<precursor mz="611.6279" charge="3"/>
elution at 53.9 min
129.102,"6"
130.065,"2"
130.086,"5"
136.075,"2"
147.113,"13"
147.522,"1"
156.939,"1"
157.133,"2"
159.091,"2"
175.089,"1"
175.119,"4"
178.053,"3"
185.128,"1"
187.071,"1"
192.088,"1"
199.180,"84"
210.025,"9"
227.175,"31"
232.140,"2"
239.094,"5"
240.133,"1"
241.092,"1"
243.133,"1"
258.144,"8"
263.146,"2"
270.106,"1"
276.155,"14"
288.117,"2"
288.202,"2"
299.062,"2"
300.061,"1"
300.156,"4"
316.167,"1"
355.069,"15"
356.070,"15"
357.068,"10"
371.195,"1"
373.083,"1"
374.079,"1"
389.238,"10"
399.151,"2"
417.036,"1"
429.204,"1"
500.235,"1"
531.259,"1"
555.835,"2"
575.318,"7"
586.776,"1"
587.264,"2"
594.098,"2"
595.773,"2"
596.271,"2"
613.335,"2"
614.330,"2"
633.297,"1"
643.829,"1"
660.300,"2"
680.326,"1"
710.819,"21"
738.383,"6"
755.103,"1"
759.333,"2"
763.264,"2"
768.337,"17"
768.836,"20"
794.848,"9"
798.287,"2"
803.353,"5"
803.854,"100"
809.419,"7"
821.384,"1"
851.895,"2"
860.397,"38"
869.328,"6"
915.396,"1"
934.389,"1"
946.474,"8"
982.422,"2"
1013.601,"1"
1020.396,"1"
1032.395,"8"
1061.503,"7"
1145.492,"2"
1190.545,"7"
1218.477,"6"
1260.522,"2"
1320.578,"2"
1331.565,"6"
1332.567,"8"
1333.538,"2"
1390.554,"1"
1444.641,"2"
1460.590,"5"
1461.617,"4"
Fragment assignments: 147.113 (y1 +K), 276.155 (y2 +E), 389.238 (y3 +L), 575.318 (y4 +W), 738.383 (y5 +Y), 809.419 (y6 +A), 946.474 (y7 +H), 1061.503 (y8 +D), 531.259 (y8 2+), 1190.545 (y9 +E), 595.773 (y9 2+), 660.300 (y10 2+ +E), 710.819 (y11 2+ +T), 768.337 (y12 2+ +D), 803.854 (y13 2+ +A), 860.397 (y14 2+ +L), 227.175 (b2 +IL), 1444.641 (b12), 129.102 (y1-H2O), 130.086 (y1-NH3), 258.144 (y2-H2O), 586.776 (y9-H2O 2+), 587.264 (y9-NH3 2+), 759.333 (y12-H2O 2+), 794.848 (y13-H2O 2+), 199.180 (a2), 157.133 (LA-CO internal), 185.128 (LA internal), 187.071 (AD internal), 243.133 (LE internal), 270.106 (ADT-H2O internal), 288.117 (ADT internal), 300.156 (LAD internal), 136.075 (imm Y), 159.091 (imm W), 596.271 (y9 2+ iso1), 768.836 (y12 2+ iso1)
Match: ILADTEEDHAYWLEK (confident)
Mods: none
Cleavages seen: 14 of 14
Source protein: Bacterial ferritin (bfrA, P24602)
Organism: Synechocystis sp.
Measured neutral mass: 1831.862 Da
Order not fixed by the main ion series: none

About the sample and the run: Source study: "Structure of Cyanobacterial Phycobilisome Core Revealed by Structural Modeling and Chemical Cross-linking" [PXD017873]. Material from Synechocystis sp. PCC 6803 substr. GT-S was analysed. Protease used: trypsin. The measurements were made on Q Exactive HF.